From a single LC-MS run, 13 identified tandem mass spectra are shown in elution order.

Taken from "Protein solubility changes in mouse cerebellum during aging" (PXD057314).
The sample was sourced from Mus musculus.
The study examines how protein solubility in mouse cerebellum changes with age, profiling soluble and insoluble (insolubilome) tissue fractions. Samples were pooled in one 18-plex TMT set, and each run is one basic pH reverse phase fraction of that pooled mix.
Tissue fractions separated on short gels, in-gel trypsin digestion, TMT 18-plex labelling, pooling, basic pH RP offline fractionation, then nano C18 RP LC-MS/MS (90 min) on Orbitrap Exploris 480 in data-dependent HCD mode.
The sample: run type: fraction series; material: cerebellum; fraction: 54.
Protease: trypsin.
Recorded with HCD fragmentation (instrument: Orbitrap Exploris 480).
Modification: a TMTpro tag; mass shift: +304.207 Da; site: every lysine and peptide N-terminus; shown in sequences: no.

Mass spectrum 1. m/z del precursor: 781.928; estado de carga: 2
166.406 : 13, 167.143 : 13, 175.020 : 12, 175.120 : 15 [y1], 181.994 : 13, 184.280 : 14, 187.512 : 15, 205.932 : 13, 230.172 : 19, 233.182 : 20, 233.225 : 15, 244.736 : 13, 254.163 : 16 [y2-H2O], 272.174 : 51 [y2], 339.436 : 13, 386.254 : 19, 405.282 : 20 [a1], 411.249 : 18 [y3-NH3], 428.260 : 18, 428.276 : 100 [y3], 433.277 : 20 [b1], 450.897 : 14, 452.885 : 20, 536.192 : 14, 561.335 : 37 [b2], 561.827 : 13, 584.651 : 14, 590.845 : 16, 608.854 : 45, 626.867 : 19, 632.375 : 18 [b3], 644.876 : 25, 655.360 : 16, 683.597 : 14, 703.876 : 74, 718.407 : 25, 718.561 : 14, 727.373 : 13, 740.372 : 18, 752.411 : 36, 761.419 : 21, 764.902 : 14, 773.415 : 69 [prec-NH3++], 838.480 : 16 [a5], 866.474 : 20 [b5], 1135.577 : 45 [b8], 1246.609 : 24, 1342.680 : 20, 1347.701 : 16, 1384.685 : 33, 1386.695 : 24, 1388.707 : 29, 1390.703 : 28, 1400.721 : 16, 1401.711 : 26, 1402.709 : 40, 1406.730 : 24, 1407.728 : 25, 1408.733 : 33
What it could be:
1. QQASFPGDRPR [0.99]
Modifications: only the fixed ones
Explained intensity: 31%
Source protein: Neurofascin (Nfasc, A0A087WPX3)
Position in protein: 882-892
Protein's organism: Mus musculus
Order taken from the database: S4-F5, P6-D8

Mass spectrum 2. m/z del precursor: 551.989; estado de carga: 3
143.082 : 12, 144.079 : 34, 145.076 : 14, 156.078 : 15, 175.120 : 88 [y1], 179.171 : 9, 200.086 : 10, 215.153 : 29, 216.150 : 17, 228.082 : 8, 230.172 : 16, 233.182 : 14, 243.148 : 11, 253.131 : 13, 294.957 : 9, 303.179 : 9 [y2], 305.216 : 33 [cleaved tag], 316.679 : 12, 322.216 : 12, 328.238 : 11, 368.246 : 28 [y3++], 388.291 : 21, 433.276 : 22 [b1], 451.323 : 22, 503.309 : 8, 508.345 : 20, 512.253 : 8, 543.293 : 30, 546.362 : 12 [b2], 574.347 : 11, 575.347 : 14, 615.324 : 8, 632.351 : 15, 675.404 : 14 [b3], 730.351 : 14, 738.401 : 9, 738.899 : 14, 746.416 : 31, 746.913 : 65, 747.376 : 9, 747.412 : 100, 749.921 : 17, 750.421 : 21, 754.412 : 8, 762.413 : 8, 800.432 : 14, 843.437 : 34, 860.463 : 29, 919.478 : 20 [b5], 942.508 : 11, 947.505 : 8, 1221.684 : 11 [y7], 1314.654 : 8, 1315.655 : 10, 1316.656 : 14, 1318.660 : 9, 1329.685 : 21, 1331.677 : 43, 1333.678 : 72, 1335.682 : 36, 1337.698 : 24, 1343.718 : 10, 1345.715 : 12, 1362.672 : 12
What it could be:
1. QLEEDKQR [0.99]
Modifications: only the fixed ones
Explained intensity: 18%
Source protein: Centrosomal protein of 120 kDa (Cep120, Q7TSG1)
Position in protein: 778-785
Protein's organism: Mus musculus
Order taken from the database: E4-D5

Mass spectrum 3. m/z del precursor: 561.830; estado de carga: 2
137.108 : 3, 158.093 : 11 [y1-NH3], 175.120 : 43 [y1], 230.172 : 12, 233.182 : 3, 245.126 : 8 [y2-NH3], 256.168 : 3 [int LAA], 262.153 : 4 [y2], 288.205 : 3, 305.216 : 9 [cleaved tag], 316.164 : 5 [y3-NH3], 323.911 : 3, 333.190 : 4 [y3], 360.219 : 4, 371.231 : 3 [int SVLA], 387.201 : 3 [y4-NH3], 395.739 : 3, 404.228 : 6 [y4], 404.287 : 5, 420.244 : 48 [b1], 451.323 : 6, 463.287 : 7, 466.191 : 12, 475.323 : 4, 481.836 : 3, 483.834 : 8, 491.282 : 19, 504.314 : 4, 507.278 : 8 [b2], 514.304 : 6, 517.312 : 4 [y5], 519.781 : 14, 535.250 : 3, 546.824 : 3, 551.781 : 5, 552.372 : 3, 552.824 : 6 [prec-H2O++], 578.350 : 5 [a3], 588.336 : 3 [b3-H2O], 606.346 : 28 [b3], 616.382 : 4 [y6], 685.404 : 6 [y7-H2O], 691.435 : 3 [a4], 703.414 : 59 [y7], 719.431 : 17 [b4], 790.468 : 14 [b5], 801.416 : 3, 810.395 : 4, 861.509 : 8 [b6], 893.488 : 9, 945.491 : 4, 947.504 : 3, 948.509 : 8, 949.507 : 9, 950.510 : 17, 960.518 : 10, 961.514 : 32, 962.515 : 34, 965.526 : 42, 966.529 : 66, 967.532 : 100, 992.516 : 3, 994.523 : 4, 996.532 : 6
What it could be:
1. DSVLAASR [0.99]
Modifications: only the fixed ones
Explained intensity: 39%
Source protein: Inositol 1,4,5-trisphosphate-gated calcium channel ITPR1 (Itpr1, P11881)
Position in protein: 1587-1594
Protein's organism: Mus musculus
Order taken from the database: none

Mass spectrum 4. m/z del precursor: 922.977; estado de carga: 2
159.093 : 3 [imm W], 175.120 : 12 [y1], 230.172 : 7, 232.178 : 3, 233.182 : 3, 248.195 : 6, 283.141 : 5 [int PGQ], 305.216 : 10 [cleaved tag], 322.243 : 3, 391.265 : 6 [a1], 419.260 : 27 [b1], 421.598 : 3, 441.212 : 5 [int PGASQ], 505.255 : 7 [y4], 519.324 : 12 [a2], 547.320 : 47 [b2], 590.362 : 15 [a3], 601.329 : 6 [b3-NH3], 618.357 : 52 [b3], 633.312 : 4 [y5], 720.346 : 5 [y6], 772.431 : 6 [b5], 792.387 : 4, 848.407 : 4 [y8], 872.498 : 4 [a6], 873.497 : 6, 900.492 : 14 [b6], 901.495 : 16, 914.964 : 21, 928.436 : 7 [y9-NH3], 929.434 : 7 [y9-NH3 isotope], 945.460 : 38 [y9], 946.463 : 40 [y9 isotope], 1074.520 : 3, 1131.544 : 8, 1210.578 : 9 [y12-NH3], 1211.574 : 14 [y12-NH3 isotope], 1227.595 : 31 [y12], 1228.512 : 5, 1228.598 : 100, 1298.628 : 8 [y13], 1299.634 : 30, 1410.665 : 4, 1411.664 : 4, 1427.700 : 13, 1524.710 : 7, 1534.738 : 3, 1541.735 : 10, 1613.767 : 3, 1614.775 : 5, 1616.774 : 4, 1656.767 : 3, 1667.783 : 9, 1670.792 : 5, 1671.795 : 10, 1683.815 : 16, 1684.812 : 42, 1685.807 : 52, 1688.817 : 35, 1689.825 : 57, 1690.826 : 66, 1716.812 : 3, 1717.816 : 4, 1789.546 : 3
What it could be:
1. NQAPGQPGASQWGSR [0.99]
Modifications: only the fixed ones
Explained intensity: 41%
Source protein: DAZ-associated protein 1 (Dazap1, Q9JII5)
Position in protein: 195-209
Protein's organism: Mus musculus
Order taken from the database: P4-G5, G8-A9, W12-S14

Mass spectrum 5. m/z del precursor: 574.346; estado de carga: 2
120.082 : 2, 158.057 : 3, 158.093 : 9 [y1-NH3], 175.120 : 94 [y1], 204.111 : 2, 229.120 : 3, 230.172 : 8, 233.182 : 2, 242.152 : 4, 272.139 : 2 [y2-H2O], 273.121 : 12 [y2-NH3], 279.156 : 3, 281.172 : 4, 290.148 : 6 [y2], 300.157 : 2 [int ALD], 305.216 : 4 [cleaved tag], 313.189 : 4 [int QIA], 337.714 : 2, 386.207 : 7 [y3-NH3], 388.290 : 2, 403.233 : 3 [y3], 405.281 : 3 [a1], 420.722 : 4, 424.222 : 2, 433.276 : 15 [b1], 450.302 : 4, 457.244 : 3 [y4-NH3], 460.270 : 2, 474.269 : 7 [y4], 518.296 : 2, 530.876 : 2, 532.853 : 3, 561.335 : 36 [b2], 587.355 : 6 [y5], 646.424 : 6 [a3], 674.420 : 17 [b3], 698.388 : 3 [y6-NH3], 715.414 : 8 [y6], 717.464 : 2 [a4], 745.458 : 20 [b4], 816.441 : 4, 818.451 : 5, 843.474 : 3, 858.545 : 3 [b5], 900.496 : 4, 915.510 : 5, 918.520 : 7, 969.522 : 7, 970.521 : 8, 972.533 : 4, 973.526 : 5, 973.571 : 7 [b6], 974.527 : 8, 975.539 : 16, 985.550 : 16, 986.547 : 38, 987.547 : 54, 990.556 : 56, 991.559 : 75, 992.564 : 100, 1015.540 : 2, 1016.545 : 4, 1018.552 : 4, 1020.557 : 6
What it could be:
1. QQIALDR [0.99]
Modifications: only the fixed ones
Explained intensity: 37%
Source protein: UBX domain-containing protein 4 (Ubxn4, Q8VCH8)
Position in protein: 269-275
Protein's organism: Mus musculus
Order taken from the database: none

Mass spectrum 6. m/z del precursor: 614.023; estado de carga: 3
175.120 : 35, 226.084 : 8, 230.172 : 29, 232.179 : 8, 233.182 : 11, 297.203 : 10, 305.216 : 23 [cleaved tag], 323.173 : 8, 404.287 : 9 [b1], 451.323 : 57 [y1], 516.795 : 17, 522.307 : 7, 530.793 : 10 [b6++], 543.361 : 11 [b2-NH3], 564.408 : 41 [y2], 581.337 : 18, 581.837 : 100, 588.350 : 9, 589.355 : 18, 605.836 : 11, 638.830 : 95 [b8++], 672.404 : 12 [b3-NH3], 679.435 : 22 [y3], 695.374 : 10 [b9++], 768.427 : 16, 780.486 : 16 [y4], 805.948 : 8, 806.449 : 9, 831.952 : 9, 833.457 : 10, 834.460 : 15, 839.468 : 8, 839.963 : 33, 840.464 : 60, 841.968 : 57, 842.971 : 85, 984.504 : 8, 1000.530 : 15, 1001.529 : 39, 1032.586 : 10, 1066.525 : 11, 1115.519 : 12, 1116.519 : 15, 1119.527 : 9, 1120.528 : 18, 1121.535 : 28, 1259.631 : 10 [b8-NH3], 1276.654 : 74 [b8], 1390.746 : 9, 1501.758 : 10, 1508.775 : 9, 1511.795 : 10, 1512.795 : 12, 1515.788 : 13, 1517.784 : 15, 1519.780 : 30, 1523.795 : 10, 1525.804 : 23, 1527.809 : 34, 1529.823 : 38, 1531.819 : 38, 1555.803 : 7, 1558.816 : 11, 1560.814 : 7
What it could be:
1. VREQNETDIK [0.99]
Modifications: only the fixed ones
Explained intensity: 27%
Source protein: Mitogen-activated protein kinase kinase kinase 13 (Map3k13, Q1HKZ5)
Position in protein: 196-205
Protein's organism: Mus musculus
Order taken from the database: R2-E6

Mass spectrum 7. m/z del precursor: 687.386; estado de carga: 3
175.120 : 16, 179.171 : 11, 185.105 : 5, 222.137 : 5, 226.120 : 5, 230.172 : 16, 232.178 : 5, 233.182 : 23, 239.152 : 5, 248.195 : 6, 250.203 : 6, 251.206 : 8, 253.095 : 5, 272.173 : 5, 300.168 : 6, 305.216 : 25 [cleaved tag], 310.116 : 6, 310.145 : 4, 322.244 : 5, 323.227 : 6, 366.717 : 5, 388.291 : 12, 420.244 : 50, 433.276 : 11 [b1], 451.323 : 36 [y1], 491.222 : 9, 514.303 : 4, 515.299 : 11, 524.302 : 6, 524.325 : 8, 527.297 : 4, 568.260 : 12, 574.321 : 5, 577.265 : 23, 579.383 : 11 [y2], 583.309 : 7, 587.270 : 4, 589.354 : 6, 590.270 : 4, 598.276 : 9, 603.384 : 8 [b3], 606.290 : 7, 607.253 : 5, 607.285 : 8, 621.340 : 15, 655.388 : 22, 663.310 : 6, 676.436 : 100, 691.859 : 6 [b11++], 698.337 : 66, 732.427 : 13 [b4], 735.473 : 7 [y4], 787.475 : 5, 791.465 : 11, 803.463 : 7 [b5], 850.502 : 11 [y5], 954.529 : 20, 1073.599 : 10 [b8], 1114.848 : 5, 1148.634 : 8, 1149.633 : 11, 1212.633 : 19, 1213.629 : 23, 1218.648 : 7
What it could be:
1. QVAEAQAAHDGVQK [0.90]
Modifications: only the fixed ones
Explained intensity: 18%
Source protein: Ciliary rootlet coiled-coil protein 2 (Crocc2, F6XLV1)
Position in protein: 1220-1233
Protein's organism: Mus musculus
Order taken from the database: V2-A3, Q6-A8

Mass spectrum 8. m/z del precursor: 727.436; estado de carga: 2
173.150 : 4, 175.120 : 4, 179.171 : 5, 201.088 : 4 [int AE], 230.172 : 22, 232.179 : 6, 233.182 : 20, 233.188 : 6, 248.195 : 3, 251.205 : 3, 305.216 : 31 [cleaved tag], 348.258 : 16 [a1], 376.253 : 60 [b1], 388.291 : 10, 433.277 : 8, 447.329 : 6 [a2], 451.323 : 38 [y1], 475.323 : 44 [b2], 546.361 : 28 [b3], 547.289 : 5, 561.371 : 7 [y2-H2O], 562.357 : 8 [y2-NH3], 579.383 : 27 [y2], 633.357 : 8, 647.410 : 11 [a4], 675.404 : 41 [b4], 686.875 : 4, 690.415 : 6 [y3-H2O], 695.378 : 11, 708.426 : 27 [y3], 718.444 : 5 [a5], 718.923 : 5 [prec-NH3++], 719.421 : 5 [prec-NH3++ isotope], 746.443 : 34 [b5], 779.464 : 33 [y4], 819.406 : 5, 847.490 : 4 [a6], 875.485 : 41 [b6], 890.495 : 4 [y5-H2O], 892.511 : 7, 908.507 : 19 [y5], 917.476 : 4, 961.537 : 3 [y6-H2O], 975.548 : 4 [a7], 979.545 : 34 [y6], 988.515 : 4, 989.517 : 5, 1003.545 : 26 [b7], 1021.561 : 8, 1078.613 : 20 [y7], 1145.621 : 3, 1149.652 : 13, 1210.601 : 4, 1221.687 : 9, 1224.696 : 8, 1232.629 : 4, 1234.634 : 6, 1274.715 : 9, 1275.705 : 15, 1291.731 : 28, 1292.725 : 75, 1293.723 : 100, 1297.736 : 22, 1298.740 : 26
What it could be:
1. AVAEAEQK [0.99]
Modifications: only the fixed ones
Explained intensity: 55%
Source protein: Protein CBFA2T2 (Cbfa2t2, O70374)
Position in protein: 450-457
Protein's organism: Mus musculus
Order taken from the database: none

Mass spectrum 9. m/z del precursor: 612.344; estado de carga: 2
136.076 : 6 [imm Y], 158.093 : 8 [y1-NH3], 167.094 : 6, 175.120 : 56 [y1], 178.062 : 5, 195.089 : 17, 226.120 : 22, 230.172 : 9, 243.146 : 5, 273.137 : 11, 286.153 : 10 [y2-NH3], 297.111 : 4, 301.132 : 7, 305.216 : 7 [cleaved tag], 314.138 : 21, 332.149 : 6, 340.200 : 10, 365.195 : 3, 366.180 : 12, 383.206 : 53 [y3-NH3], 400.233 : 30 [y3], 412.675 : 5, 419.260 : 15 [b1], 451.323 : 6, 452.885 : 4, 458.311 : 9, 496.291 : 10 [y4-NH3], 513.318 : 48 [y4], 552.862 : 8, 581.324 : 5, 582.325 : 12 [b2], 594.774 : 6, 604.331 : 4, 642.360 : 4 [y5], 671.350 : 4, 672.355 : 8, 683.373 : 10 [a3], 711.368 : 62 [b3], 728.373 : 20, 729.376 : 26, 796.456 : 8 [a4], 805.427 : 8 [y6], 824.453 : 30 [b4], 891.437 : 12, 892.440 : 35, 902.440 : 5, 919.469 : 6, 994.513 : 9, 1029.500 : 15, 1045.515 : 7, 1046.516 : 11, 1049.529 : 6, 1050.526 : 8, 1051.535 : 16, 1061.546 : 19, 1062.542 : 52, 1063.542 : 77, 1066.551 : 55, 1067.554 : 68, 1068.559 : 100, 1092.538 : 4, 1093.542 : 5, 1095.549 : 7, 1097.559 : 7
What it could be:
1. NYELPQR [0.99]
Modifications: only the fixed ones
Explained intensity: 33%
Source protein: Protein odr-4 homolog (Odr4, Q4PJX1)
Position in protein: 333-339
Protein's organism: Mus musculus
Order taken from the database: P5-Q6

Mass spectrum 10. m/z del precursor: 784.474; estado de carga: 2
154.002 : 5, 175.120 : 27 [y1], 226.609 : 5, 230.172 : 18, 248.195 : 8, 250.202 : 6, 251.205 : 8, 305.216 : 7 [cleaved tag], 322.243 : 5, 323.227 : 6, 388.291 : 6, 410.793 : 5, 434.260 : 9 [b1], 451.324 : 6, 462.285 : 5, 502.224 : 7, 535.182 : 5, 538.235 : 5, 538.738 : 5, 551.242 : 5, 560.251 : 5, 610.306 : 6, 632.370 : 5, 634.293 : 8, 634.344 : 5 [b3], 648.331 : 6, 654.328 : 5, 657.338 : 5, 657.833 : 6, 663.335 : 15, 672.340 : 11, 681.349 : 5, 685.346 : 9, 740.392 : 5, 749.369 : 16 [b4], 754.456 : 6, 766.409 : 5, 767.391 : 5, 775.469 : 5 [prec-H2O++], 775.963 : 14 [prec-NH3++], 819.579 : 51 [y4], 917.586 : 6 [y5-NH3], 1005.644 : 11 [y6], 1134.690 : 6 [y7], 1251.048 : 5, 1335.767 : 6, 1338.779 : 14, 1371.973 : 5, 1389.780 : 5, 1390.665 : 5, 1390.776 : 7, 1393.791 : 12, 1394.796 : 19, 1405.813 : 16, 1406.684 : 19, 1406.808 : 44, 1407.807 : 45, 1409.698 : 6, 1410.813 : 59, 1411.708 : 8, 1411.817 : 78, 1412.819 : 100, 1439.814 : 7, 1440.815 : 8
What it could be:
1. EEADKLVR [0.99]
Modifications: only the fixed ones
Explained intensity: 19%
Source protein: Heterogeneous nuclear ribonucleoprotein U-like protein 1 (Hnrnpul1, Q8VDM6)
Position in protein: 586-593
Protein's organism: Mus musculus
Order taken from the database: K5-V7

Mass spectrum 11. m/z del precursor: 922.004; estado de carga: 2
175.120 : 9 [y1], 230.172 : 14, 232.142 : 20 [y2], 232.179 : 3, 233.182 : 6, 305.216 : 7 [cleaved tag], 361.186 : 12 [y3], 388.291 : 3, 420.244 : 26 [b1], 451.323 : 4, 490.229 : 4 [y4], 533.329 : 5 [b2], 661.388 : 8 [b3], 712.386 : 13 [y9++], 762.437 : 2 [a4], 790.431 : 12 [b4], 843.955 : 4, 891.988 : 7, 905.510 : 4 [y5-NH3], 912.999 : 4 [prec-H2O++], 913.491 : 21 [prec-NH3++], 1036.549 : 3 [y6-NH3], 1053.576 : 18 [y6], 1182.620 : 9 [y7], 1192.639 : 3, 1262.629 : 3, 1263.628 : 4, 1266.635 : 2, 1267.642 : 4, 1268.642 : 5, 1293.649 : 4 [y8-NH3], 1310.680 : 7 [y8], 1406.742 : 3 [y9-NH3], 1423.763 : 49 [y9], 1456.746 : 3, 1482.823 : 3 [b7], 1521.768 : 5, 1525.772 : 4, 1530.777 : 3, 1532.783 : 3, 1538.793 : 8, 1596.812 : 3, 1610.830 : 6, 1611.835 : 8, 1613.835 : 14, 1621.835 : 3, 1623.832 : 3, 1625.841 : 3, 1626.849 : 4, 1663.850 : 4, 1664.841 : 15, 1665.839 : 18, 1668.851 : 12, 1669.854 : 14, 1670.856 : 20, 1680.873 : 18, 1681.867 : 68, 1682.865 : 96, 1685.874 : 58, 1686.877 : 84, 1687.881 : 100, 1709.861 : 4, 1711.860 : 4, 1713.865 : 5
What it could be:
1. DLQEMKEEGR [0.99]
Modifications: only the fixed ones
Explained intensity: 27%
Source protein: Solute carrier family 2, facilitated glucose transporter member 1 (Slc2a1, P17809)
Position in protein: 240-249
Protein's organism: Mus musculus
Order taken from the database: M5-K6

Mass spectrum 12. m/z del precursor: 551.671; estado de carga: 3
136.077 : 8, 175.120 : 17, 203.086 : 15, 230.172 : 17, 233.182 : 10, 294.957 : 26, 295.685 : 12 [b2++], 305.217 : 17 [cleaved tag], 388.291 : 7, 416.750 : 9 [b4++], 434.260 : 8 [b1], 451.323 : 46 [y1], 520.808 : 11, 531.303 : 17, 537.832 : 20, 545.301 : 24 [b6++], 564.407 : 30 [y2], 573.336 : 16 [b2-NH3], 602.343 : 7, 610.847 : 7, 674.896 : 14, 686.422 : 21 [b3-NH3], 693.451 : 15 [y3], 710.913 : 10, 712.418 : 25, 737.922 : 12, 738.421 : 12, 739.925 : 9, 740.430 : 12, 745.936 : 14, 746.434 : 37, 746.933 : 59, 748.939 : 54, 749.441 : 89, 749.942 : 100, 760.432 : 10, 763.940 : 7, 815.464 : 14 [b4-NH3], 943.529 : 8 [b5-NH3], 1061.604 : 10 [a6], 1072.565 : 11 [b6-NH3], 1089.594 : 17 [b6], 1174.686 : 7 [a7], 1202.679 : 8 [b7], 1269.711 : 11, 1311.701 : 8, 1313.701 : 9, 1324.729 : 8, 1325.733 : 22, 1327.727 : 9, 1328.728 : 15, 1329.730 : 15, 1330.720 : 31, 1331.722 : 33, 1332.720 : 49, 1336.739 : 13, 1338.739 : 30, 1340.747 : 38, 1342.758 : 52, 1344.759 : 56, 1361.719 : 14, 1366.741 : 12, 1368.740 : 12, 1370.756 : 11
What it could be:
1. ERLEQELK [0.99]
Modifications: only the fixed ones
Explained intensity: 20%
Source protein: Exocyst complex component 4 (Exoc4, O35382)
Position in protein: 302-309
Protein's organism: Mus musculus
Order taken from the database: L3-E4

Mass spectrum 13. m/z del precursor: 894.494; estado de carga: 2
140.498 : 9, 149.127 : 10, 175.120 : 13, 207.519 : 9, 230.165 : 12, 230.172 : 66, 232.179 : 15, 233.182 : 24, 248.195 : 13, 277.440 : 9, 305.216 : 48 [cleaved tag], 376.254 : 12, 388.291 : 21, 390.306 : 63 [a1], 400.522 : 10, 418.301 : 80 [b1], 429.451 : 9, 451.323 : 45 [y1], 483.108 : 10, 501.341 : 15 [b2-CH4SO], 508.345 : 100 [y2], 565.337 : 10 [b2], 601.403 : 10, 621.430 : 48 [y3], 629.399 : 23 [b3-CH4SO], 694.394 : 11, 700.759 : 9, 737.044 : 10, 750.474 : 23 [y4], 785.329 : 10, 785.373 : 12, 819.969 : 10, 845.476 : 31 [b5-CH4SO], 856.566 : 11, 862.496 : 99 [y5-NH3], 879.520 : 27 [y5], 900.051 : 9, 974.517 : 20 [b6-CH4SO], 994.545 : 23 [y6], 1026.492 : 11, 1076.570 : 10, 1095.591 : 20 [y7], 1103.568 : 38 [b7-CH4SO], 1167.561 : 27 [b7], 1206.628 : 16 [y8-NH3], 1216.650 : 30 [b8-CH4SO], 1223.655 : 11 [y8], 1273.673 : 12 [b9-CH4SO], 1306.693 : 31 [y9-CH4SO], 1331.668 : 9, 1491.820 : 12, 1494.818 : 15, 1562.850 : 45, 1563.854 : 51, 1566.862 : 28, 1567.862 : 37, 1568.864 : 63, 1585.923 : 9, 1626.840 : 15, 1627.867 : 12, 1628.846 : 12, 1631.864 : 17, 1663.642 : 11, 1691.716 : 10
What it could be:
1. IM(ox)QTDEEIGK [0.99]
Modifications: oxidation on M2
Explained intensity: 54%
Source protein: Dr1-associated corepressor (Drap1, Q9D6N5)
Position in protein: 20-29
Protein's organism: Mus musculus
Order taken from the database: none